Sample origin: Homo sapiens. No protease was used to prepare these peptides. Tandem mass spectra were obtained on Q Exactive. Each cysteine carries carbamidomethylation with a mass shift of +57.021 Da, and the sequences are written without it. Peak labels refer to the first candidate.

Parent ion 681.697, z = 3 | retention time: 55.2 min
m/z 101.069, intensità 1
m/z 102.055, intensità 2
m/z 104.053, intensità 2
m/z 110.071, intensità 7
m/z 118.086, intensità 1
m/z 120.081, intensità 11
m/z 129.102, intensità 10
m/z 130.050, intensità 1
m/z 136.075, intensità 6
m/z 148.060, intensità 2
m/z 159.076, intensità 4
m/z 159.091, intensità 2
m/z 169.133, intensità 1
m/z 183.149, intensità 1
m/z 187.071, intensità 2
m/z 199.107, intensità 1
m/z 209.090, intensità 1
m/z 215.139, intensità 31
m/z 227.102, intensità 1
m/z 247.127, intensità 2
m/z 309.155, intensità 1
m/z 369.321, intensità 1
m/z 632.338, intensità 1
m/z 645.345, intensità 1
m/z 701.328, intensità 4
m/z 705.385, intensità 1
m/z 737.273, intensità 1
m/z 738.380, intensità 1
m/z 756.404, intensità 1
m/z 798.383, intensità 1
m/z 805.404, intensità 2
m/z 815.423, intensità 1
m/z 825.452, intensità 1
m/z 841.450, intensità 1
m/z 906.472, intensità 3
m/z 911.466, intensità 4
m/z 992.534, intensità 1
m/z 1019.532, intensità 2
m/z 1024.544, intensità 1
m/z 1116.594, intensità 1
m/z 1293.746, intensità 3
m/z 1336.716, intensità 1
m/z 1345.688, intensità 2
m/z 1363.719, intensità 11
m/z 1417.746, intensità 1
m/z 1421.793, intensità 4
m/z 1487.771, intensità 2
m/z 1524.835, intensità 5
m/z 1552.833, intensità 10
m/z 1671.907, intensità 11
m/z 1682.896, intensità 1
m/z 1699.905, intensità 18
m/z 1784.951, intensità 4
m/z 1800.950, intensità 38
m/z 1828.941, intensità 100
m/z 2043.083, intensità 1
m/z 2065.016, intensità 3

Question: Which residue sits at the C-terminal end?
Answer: Valine (V)

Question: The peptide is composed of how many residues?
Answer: The peptide has 19 residues.

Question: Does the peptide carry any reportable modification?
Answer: No modifications to list.

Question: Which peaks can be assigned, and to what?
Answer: y1 +V = 118.086; y2 +P = 215.139; y8 = 1019.532; b8 = 701.328; b9 +P = 798.383; b10 +I = 911.466; b11 +L = 1024.544; b13 +LR = 1293.746; b14 +Q = 1421.793; b15 +M = 1552.833; b16 +F = 1699.905; b17 +E = 1828.941; b16-H2O++ = 841.450; b17-NH3++ = 906.472; a15 = 1524.835; a16 = 1671.907; a17 = 1800.950; prec = 2043.083; int EP-CO = 199.107; int EP-H2O = 209.090; int EP = 227.102; immonium E = 102.055; immonium M = 104.053; immonium F = 120.081

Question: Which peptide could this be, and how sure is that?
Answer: SQRGGSGAPILLRQMFEPV
Est. probability: 0.99
Other contenders: none

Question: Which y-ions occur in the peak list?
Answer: y1, y2 and y8.

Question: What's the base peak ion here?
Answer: m/z 1828.941: b17, the first 17 residues (SQRGGSGAPILLRQMFE), charge 1+.

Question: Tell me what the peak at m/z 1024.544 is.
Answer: For m/z 1024.544, the assignment is b11: the first 11 residues (SQRGGSGAPIL), charge 1+.

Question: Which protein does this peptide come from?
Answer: Persulfide dioxygenase ETHE1, mitochondrial (ETHE1, O95571), residues 14 to 32.